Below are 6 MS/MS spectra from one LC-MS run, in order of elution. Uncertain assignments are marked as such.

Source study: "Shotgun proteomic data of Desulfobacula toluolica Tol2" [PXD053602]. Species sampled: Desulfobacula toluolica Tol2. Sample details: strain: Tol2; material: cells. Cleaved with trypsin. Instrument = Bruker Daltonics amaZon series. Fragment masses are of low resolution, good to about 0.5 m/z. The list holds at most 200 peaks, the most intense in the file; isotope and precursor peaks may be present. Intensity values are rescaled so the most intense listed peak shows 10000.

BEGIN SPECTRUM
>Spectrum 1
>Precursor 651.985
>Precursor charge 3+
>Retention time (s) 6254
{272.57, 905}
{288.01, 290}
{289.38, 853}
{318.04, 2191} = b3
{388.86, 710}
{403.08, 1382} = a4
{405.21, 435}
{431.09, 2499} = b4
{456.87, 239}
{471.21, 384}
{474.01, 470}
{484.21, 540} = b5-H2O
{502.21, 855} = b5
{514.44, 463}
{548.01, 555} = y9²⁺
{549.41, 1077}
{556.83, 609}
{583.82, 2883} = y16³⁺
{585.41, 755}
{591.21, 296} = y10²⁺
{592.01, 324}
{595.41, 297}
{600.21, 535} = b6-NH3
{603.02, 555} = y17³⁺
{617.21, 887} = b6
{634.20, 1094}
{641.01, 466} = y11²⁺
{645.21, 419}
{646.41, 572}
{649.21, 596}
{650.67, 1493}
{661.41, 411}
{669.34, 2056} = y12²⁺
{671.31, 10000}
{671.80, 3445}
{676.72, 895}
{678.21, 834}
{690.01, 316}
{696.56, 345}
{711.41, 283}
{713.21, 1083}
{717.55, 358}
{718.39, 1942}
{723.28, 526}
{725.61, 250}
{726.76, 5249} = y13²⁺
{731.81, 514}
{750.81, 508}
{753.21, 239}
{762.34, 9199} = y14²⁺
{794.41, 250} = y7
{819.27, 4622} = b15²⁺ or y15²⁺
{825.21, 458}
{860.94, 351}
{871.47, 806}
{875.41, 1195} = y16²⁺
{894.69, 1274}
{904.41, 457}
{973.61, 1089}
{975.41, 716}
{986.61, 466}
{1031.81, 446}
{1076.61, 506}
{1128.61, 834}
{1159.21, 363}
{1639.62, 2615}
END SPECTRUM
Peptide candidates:
* FGIIAN[Deamidated]GVSYHYAQDAVK | 98%

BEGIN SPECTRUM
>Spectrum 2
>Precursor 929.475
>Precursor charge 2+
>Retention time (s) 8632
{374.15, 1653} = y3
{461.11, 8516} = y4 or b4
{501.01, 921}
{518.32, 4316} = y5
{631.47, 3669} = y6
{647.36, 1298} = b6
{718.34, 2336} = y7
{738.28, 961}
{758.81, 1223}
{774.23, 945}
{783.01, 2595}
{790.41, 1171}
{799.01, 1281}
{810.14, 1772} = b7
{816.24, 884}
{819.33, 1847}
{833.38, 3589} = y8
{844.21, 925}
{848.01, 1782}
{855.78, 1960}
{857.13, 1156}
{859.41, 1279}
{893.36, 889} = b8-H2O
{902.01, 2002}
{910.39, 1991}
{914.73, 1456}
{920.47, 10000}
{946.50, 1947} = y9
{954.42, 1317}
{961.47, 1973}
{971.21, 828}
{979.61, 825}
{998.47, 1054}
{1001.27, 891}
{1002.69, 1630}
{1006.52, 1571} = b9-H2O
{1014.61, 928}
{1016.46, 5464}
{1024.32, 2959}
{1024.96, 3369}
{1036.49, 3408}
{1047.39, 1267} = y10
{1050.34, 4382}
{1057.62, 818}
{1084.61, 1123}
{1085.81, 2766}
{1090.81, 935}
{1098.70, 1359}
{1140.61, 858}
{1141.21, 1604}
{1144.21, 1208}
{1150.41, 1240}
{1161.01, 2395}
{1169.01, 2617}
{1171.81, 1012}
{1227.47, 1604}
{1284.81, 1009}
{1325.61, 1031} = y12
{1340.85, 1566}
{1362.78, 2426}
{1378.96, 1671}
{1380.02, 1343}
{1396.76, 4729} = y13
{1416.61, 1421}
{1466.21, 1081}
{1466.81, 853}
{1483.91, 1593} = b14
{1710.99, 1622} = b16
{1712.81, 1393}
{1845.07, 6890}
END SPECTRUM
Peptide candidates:
* IISFADYTIDSIGSQVK selected as M+1 | 99%

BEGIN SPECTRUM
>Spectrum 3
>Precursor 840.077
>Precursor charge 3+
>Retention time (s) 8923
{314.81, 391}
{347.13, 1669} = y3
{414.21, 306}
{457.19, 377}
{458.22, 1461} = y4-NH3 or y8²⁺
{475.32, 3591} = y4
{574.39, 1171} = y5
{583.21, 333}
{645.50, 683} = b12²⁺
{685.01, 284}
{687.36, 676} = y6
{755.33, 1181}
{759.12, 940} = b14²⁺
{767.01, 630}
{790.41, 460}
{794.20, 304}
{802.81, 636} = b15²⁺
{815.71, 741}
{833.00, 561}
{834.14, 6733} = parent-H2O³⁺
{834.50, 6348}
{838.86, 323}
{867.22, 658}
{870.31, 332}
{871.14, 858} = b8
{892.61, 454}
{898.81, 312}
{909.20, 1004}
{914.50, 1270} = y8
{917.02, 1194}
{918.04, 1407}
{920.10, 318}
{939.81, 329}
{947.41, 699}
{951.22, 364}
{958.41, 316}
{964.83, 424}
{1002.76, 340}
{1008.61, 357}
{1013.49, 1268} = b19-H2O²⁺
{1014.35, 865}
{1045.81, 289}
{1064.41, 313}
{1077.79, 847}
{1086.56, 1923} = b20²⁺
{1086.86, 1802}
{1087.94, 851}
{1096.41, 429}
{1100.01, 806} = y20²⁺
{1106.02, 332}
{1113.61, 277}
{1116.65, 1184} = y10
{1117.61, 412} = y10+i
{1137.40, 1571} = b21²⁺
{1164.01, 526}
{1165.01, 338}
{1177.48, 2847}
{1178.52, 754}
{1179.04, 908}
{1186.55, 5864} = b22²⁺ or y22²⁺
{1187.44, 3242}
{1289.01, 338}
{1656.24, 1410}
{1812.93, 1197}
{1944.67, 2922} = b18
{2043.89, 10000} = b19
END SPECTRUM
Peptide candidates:
* FGDHPMAN[Deamidated]GVFDLDSVQLVQTVK | 55%

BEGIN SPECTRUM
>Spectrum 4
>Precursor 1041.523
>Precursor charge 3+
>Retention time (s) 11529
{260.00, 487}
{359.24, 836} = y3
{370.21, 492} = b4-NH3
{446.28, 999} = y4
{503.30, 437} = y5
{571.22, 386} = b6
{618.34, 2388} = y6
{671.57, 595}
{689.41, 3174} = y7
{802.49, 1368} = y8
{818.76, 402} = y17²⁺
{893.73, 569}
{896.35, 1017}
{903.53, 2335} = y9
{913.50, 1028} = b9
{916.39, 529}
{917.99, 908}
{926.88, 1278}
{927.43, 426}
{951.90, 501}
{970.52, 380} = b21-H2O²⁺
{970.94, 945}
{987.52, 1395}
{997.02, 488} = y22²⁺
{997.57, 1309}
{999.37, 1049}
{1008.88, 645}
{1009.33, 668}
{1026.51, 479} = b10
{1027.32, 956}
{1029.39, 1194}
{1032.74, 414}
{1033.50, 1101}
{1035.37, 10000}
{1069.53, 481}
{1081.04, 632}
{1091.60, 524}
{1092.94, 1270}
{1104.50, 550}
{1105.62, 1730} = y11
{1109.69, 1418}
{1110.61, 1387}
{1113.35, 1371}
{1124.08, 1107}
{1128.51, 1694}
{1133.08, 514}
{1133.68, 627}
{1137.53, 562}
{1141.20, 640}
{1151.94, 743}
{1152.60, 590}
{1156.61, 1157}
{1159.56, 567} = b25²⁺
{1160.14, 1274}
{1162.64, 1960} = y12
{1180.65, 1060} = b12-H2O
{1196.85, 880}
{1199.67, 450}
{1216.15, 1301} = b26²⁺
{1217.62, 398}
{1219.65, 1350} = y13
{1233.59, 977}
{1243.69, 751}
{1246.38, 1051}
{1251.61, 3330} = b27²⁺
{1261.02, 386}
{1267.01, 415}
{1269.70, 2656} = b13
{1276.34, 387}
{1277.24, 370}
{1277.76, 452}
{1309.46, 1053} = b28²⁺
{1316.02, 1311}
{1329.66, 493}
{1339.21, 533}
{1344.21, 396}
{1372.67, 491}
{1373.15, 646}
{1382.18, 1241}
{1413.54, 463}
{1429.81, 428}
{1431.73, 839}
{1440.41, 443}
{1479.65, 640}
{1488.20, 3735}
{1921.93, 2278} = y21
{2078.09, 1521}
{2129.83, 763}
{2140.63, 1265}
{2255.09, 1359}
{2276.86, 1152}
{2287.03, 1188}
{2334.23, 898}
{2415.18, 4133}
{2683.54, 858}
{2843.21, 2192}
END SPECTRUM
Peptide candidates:
* ADTVLANDIITAAGASTTLTGGAMTLADGSVLK selected as M+3 | 95%

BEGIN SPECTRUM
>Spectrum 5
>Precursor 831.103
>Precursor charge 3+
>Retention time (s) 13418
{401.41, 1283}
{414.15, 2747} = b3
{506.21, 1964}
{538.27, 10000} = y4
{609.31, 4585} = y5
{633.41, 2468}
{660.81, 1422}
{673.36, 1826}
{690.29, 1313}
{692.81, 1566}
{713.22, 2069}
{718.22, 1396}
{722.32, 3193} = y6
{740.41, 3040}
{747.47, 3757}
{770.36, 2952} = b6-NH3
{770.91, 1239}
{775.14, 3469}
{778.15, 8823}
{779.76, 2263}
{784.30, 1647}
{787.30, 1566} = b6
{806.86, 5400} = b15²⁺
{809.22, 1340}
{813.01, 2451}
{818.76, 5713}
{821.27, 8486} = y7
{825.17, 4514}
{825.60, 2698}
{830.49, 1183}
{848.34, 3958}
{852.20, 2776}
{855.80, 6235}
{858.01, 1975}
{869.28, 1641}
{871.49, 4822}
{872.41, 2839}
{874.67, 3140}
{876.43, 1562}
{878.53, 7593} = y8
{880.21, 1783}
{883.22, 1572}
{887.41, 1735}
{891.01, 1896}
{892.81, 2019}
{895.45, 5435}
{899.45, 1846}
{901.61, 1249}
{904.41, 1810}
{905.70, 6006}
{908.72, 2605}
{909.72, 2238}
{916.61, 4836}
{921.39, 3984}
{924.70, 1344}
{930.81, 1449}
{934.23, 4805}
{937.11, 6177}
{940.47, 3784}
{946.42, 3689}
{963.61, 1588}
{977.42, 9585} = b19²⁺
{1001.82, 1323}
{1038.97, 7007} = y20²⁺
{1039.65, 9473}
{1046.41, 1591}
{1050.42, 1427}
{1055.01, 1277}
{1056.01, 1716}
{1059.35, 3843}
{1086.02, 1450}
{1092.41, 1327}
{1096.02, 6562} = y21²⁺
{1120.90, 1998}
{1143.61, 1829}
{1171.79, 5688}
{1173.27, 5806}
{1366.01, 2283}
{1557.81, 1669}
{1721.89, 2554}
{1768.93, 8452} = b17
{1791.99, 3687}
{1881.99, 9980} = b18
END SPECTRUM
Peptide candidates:
* NWLPYLGPLLDAGMAGVIAYEVK selected as M+1 | 98%

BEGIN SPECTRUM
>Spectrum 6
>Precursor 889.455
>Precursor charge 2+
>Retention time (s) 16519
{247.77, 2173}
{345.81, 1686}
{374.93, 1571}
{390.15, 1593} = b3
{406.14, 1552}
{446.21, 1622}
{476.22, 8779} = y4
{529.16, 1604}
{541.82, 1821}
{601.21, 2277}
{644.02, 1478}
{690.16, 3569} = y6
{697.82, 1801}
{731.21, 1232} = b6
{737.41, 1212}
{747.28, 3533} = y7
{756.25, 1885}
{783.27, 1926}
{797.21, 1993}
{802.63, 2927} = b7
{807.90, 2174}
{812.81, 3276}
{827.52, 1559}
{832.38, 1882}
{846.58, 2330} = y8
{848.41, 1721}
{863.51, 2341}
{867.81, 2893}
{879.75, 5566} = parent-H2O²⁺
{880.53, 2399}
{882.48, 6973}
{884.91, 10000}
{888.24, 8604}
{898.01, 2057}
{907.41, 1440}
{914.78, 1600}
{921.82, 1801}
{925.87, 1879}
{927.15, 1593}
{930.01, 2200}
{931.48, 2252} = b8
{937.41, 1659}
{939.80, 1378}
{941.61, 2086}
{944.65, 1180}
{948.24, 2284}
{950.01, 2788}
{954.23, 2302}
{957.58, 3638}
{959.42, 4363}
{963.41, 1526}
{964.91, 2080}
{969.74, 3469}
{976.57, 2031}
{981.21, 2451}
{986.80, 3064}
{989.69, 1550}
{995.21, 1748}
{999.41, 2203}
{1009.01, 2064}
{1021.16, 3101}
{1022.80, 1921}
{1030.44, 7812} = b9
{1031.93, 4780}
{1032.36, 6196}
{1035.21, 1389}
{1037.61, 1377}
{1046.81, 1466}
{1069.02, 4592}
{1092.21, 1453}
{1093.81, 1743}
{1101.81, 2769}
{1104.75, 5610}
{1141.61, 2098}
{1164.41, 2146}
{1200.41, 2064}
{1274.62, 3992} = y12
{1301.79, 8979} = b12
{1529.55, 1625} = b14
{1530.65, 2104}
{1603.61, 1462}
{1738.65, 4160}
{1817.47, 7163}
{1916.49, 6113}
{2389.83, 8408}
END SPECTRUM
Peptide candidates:
* FLEIVEAEVGDVDITK selected as M+1 | 99%